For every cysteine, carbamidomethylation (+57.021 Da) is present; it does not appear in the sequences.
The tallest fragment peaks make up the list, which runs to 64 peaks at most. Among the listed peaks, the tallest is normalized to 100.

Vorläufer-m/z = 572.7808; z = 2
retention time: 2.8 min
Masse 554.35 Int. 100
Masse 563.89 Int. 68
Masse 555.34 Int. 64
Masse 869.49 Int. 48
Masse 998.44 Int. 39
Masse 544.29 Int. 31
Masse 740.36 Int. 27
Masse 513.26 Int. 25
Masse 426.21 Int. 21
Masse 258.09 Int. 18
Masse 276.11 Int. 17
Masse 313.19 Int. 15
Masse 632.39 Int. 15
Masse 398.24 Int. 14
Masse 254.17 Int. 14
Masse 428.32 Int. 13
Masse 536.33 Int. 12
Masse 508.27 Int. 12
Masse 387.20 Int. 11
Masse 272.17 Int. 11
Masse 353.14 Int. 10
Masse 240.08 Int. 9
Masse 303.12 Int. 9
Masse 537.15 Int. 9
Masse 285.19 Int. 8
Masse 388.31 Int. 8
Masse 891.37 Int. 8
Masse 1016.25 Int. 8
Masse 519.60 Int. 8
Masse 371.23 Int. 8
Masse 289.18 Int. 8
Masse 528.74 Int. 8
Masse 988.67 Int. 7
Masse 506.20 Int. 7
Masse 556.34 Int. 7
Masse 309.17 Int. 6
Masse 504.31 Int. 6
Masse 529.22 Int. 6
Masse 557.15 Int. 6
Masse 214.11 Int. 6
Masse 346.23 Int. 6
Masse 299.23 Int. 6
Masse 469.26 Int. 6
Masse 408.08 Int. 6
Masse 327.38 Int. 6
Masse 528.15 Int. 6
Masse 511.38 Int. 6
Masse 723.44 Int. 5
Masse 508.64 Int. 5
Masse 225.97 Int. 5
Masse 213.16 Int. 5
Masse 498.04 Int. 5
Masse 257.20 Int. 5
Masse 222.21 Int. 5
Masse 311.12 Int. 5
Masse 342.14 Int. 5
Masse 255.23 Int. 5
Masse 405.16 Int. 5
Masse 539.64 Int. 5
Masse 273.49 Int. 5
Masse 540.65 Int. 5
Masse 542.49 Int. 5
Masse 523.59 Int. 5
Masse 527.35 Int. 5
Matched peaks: 276.11 [y2 +EK]; 405.16 [y3 +E]; 504.31 [y4 +V]; 632.39 [y5 +Q]; 891.37 [y8 +GSD]; 254.17 [b2 +RP]; 311.12 [b3 +G]; 398.24 [b4 +S]; 513.26 [b5 +D]; 740.36 [b7 +QV]; 869.49 [b8 +E]; 998.44 [b9 +E]; 258.09 [y2-18]; 387.20 [y3-18]; 723.44 [b7-17]; 563.89 [prec-18(2+)]
Peptide: RPGSDQVEEK (prob. 99%)
Calculated mass: 1143.5520 Da; Explained intensity: 38%; Bond coverage: 8 of 9; Organism: Prymnesium parvum; Precursor neutral mass: 1143.547 Da

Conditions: The origin of the sample is Prymnesium parvum. Sample conditions: strain: 12B1; material: lyophilized cell pellet; extract: tryptic peptides (urea/SDS lysate). The peptides come from proteins digested with trypsin. Acquisition details: instrument Orbitrap Fusion, fragmentation CID. Fragment masses are of low resolution, good to about 0.5 m/z.